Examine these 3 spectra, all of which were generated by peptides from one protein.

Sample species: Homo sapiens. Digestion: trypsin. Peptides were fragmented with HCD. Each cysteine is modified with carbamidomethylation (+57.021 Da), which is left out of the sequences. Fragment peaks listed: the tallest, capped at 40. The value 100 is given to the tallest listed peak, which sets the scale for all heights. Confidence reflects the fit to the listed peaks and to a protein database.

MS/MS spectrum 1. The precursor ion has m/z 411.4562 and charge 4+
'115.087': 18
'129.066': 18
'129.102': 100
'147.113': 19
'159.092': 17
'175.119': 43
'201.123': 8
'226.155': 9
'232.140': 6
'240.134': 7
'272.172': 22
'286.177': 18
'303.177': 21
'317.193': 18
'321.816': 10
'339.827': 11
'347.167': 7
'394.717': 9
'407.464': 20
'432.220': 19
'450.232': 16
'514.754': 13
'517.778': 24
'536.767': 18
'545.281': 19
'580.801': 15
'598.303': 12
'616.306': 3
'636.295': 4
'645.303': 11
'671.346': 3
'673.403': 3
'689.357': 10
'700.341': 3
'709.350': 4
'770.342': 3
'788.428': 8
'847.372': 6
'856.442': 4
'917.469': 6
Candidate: AGPKADGEEDEVKAAR
ID confidence: 99%
Annotated peaks:
'115.087': 18 unassigned
'129.066': 18 b2
'129.102': 100 unassigned
'147.113': 19 unassigned
'159.092': 17 unassigned
'175.119': 43 y1
'201.123': 8 unassigned
'226.155': 9 unassigned
'232.140': 6 unassigned
'240.134': 7 unassigned
'272.172': 22 unassigned
'286.177': 18 unassigned
'303.177': 21 unassigned
'317.193': 18 y3
'321.816': 10 unassigned
'339.827': 11 unassigned
'347.167': 7 unassigned
'394.717': 9 y7²⁺
'407.464': 20 unassigned
'432.220': 19 unassigned
'450.232': 16 y8-H2O²⁺
'514.754': 13 y9-H2O²⁺
'517.778': 24 unassigned
'536.767': 18 unassigned
'545.281': 19 unassigned
'580.801': 15 unassigned
'598.303': 12 unassigned
'616.306': 3 unassigned
'636.295': 4 y12-H2O²⁺
'645.303': 11 y12²⁺
'671.346': 3 unassigned
'673.403': 3 y6
'689.357': 10 unassigned
'700.341': 3 y13-H2O²⁺
'709.350': 4 y13²⁺
'770.342': 3 unassigned
'788.428': 8 y7
'847.372': 6 unassigned
'856.442': 4 unassigned
'917.469': 6 y8

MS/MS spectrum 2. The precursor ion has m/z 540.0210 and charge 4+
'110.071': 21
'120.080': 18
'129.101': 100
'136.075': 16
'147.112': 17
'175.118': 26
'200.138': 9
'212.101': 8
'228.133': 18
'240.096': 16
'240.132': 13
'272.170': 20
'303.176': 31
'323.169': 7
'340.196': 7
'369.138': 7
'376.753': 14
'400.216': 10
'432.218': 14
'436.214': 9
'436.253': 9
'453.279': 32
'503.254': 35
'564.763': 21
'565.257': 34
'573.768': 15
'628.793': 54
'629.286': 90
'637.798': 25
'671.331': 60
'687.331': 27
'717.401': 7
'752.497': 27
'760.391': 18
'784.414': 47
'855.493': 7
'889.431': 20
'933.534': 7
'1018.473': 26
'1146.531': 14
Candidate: AAEKEAALVQQEEEKAEQR
ID confidence: 99%
Annotated peaks:
'110.071': 21 unassigned
'120.080': 18 unassigned
'129.101': 100 unassigned
'136.075': 16 unassigned
'147.112': 17 unassigned
'175.118': 26 y1
'200.138': 9 KA internal
'212.101': 8 unassigned
'228.133': 18 VQ internal
'240.096': 16 unassigned
'240.132': 13 unassigned
'272.170': 20 unassigned
'303.176': 31 y2
'323.169': 7 unassigned
'340.196': 7 unassigned
'369.138': 7 unassigned
'376.753': 14 unassigned
'400.216': 10 b4
'432.218': 14 y3
'436.214': 9 y7-H2O²⁺
'436.253': 9 unassigned
'453.279': 32 unassigned
'503.254': 35 y4
'564.763': 21 y9-H2O²⁺
'565.257': 34 y9-NH3²⁺
'573.768': 15 y9²⁺
'628.793': 54 y10-H2O²⁺
'629.286': 90 y10-NH3²⁺
'637.798': 25 y10²⁺
'671.331': 60 b7
'687.331': 27 y11²⁺
'717.401': 7 unassigned
'752.497': 27 unassigned
'760.391': 18 y6
'784.414': 47 b8
'855.493': 7 unassigned
'889.431': 20 y7
'933.534': 7 unassigned
'1018.473': 26 y8
'1146.531': 14 y9

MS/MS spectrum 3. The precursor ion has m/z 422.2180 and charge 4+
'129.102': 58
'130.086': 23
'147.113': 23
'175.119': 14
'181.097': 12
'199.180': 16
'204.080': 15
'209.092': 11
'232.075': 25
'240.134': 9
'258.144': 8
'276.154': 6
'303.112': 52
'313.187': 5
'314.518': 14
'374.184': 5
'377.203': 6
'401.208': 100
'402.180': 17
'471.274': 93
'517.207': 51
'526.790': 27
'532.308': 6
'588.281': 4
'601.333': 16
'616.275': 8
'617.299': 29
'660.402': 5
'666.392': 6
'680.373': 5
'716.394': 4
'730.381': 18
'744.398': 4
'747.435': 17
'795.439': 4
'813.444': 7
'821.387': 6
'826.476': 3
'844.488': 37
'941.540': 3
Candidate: CAAVDVEPPSKQKEK
ID confidence: 99%
Annotated peaks:
'129.102': 58 y1-H2O
'130.086': 23 y1-NH3
'147.113': 23 y1
'175.119': 14 unassigned
'181.097': 12 unassigned
'199.180': 16 unassigned
'204.080': 15 a2
'209.092': 11 unassigned
'232.075': 25 b2
'240.134': 9 unassigned
'258.144': 8 y2-H2O
'276.154': 6 y2
'303.112': 52 b3
'313.187': 5 PSK internal
'314.518': 14 y8³⁺
'374.184': 5 a4
'377.203': 6 unassigned
'401.208': 100 unassigned
'402.180': 17 b4
'471.274': 93 y8²⁺
'517.207': 51 b5
'526.790': 27 y9-H2O²⁺
'532.308': 6 y4
'588.281': 4 a6
'601.333': 16 unassigned
'616.275': 8 b6
'617.299': 29 unassigned
'660.402': 5 y5
'666.392': 6 PPSKQK internal
'680.373': 5 unassigned
'716.394': 4 unassigned
'730.381': 18 unassigned
'744.398': 4 unassigned
'747.435': 17 y6
'795.439': 4 unassigned
'813.444': 7 unassigned
'821.387': 6 unassigned
'826.476': 3 y7-H2O
'844.488': 37 y7
'941.540': 3 y8

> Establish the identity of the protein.
Spliceosome associated factor 3, U4/U6 recycling protein (SART3, Q15020).

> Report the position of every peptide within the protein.
AGPKADGEEDEVKAAR (18-33), AAEKEAALVQQEEEKAEQR (583-601), CAAVDVEPPSKQKEK (670-684).

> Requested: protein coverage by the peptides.
50/963 residues (5%).